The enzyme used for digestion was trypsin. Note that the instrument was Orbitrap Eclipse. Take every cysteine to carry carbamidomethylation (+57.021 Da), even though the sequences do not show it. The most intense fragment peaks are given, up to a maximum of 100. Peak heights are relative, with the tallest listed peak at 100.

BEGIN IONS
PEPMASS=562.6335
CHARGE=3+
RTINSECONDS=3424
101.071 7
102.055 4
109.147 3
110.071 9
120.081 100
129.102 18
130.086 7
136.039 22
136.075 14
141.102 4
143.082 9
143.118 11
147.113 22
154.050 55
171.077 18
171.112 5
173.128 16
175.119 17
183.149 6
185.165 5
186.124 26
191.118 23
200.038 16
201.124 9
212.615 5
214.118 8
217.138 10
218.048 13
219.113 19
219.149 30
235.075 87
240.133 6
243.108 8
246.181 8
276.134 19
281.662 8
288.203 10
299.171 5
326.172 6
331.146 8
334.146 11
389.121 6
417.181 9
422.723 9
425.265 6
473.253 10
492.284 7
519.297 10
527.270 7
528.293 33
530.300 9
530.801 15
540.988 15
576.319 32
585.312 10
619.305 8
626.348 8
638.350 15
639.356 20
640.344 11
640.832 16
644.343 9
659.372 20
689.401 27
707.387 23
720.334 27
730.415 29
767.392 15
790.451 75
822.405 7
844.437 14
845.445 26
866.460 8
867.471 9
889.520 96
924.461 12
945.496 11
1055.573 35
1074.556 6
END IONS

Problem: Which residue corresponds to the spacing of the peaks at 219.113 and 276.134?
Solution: Taking the difference yields 57.021, in agreement with glycine (G), residue mass 57.021.

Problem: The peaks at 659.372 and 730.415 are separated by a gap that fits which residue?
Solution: Gap: 71.043 | Match: alanine (A) | Residue mass: 71.037

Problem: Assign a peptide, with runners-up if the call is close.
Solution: FAGLQNPLDAPHHLR
How sure: 99%
Competing matches: n/a

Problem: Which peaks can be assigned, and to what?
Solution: 175.119 = y1 | 288.203 = y2 | 425.265 = y3 | 281.662 = y4^2 | 659.372 = y5 | 730.415 = y6 | 845.445 = y7 | 1055.573 = y9 | 528.293 = y9^2 | 585.312 = y10^2 | 219.113 = b2 | 276.134 = b3 | 640.344 = y11-H2O^2 | 640.832 = y11-NH3^2 | 191.118 = a2 | 299.171 = GLQ internal | 326.172 = PLD internal | 101.071 = imm(Q) | 110.071 = imm(H) | 120.081 = imm(F)

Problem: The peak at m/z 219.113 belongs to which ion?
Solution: Peak at m/z 219.113, assigned b2: the first 2 residues (FA), charge 1+.